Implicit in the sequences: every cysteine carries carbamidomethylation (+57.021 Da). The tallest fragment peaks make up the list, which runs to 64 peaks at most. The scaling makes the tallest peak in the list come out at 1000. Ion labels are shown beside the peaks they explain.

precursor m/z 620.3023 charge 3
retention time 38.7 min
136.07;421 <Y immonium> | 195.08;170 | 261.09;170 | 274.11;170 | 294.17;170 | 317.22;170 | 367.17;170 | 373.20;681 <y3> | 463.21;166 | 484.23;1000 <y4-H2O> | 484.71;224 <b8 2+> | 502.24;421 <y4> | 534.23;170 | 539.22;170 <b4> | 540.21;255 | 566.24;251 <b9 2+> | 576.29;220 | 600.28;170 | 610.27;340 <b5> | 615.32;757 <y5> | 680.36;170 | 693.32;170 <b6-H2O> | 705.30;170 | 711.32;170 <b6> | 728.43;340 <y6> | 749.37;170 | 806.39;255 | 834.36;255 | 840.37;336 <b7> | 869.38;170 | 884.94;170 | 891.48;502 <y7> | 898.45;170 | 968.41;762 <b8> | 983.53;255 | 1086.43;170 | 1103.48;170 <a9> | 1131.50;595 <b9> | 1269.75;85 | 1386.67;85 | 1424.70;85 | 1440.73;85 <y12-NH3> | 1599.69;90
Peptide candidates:
- TNWHATEQYIIEPEK [99%]
Modified residues: none; Matched intensity: 63%; Cleavages seen: 9 of 14; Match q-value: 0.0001; Neutral mass: 1857.885 Da

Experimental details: Peptides were produced with trypsin as the protease.